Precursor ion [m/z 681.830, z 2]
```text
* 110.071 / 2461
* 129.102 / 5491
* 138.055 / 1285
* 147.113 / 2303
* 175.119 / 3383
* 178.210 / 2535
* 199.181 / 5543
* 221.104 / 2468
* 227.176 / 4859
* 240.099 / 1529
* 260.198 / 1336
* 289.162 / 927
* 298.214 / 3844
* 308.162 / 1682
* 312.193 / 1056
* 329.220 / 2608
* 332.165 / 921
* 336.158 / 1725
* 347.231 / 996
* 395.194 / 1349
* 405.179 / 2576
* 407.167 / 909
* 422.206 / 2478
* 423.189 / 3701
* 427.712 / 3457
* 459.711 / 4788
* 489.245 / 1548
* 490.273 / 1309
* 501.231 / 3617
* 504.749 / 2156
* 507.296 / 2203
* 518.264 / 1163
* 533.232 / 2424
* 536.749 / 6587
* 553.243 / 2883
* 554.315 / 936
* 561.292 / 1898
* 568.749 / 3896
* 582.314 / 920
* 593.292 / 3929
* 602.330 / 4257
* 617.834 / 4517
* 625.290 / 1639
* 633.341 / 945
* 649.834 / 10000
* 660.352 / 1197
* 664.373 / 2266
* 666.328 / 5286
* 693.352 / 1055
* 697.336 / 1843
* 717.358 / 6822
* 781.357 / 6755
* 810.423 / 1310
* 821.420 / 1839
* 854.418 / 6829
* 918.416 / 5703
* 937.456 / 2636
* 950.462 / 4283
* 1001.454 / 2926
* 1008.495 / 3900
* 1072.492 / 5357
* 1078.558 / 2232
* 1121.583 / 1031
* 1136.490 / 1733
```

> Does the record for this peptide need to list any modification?
Yep: oxidation on M4 and oxidation on M10.

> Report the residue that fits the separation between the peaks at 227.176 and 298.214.
The residue mass of alanine (A) is 71.037, which matches the gap of 71.038.

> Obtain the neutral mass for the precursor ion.
Result 1361.645 Da; calc: (m/z − 1.00728) × 2.

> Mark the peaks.
Imm-H = 110.07 | y(1) = 175.12 | a(2) = 199.18 | b(2) = 227.18 | b(3) = 298.21 | int(LAM[Oxidation]) = 332.17 | y(8)-CH4SO²⁺ = 427.71 | y(8)²⁺ = 459.71 | y(5)-CH4SO = 489.25 | y(9)-CH4SO²⁺ = 501.23 | y(9)²⁺ = 533.23 | y(10)-CH4SO²⁺ = 536.75 | y(5) = 553.24 | a(5) = 554.32 | y(10)²⁺ = 568.75 | b(5) = 582.31 | y(11)-CH4SO²⁺ = 593.29 | y(6)-CH4SO = 602.33 | y(11)²⁺ = 625.29 | b(6)-CH4SO = 633.34 | parent-CH4SO²⁺ = 649.83 | y(6) = 666.33 | b(6) = 697.34 | y(7)-CH4SO = 717.36 | y(7) = 781.36 | b(7) = 810.42 | y(8)-CH4SO = 854.42 | y(8) = 918.42 | y(9)-CH4SO = 1001.45 | y(10)-CH4SO = 1072.49 | y(10) = 1136.49

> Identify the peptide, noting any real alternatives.
ILAM[Oxidation]HDISSM[Oxidation]GR
Confidence: 0.99

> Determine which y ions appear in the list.
y1, y5, y6, y7, y8, y9, y10 and y11.